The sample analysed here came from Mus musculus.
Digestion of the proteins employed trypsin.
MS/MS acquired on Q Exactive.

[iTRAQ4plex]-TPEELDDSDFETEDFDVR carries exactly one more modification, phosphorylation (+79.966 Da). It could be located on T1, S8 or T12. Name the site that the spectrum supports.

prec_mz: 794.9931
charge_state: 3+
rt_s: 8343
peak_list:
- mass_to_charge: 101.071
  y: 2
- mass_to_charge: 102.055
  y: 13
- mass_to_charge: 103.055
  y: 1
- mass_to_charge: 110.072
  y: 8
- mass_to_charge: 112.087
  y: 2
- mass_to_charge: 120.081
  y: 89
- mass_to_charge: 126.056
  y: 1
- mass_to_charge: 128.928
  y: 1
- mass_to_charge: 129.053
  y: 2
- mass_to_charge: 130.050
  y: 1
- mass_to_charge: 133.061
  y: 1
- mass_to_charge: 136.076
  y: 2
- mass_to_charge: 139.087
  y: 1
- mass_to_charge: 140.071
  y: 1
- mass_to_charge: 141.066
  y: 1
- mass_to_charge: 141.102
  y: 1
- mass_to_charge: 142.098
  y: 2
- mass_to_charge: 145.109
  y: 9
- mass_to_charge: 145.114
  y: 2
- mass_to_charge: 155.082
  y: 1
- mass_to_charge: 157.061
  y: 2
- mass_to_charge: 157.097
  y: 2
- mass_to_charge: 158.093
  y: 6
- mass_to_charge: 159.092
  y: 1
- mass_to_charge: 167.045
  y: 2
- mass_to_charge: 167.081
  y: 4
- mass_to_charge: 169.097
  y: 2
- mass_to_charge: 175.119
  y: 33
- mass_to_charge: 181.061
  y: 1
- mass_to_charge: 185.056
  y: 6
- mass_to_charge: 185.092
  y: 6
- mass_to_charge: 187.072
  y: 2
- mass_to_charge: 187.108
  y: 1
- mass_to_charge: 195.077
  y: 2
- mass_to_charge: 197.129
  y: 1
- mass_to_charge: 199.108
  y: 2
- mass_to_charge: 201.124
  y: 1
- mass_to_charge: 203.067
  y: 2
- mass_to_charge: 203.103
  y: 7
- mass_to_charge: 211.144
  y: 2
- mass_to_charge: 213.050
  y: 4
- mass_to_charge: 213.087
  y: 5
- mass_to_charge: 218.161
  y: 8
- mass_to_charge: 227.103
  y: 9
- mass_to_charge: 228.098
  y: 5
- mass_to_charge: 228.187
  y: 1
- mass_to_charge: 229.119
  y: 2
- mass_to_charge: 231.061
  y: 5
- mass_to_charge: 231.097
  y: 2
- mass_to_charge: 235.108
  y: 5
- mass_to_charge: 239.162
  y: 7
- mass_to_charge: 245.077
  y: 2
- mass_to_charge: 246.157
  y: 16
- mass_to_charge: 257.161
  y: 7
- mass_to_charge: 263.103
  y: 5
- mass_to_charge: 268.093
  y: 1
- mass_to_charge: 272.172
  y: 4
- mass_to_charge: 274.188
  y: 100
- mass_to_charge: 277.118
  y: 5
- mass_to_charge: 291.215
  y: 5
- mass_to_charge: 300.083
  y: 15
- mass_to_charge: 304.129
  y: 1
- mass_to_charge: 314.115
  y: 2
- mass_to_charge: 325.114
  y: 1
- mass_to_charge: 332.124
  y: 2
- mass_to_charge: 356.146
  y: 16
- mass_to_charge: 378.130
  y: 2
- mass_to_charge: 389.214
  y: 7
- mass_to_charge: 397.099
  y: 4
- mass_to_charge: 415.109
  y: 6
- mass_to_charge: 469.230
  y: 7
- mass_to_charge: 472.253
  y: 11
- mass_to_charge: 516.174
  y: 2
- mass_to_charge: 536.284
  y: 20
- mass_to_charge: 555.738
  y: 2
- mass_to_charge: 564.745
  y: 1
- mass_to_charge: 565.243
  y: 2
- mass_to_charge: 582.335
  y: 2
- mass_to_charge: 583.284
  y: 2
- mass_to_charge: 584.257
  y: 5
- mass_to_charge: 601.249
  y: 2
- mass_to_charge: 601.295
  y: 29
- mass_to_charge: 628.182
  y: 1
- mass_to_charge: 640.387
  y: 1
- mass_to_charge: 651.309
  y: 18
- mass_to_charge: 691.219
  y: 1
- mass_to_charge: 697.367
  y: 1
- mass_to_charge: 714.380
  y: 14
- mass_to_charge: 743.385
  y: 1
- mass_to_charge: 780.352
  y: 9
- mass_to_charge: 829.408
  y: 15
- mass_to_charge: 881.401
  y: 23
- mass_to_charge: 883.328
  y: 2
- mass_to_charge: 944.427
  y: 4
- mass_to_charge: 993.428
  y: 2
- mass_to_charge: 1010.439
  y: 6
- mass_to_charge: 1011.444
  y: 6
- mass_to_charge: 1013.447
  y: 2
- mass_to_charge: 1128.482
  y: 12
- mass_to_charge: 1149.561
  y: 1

For y7 at 881.401 and y8 at 1010.439, S8 gives a match and placement on T12 gives none. S8 accounts for b1 at 246.157, b4 at 601.295 and b6 at 829.408, which T1 cannot do. The peptide is [iTRAQ4plex]-TPEELDDS[Phospho]DFETEDFDVR, with the modification on S8.

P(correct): 0.99
Interpreted peaks: 175.119 (y1) | 274.188 (y2) | 389.214 (y3) | 536.284 (y4) | 651.309 (y5) | 780.352 (y6) | 881.401 (y7) | 1010.439 (y8) | 246.157 (b1) | 472.253 (b3) | 601.295 (b4) | 714.380 (b5) | 829.408 (b6) | 944.427 (b7) | 158.093 (y1-17) | 257.161 (y2-17) | 883.328 (y14-17^2) | 583.284 (b4-18) | 1013.447 (b8-98) | 1128.482 (b9-98) | 218.161 (a1) | 199.108 (internal PE-28) | 201.124 (internal LD-28) | 203.067 (internal DD-28) | 203.103 (internal ET-28) | 213.087 (internal ET-18) | 227.103 (internal PE) | 229.119 (internal LD) | 231.061 (internal DD) | 231.097 (internal ET) | 235.108 (internal DF-28) | 245.077 (internal ED) | 263.103 (internal DF) | 277.118 (internal FE) | 356.146 (internal PEE) | 378.130 (internal DFD) | 469.230 (internal PEEL) | 584.257 (internal PEELD) | 102.055 (Imm-E) | 112.087 (Imm-R-17) | 120.081 (Imm-F) | 145.109 (cleaved tag) | 1011.444 (y8 iso1)